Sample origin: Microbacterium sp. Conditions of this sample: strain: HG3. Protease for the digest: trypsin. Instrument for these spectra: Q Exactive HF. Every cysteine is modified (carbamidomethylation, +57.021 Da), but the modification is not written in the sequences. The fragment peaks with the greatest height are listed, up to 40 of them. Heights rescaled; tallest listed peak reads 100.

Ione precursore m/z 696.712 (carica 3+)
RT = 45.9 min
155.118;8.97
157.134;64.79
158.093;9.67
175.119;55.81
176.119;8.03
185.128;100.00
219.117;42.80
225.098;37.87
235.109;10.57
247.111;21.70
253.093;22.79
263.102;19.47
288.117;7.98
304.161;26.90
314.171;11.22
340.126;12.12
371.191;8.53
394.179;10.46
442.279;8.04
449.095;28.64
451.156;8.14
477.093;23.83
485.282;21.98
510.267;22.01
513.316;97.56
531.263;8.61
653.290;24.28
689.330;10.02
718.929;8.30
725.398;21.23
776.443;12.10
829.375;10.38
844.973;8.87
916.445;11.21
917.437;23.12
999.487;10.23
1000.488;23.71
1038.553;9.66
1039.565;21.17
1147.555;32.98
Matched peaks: 157.134 a2, 158.093 y1-NH3, 175.119 y1, 185.128 b2, 225.098 int. SH, 253.093 int. HD, 288.117 int. AES, 314.171 b3, 340.126 int. SHD, 371.191 int. DIAA, 442.279 y4, 513.316 y5, 653.290 b6, 725.398 y7
Candidates, best first:
1. LAESHDIAAVVTRPDAPLGR - 90%
Mods: none | Molecular formula: C90H150N28O29 | Matched intensity: 52% | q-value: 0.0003 | Precursor neutral mass: 2087.114 Da | Residues the ladder does not order: L1-A2, S4-D6, I7-R13, P14-D15, P17-G19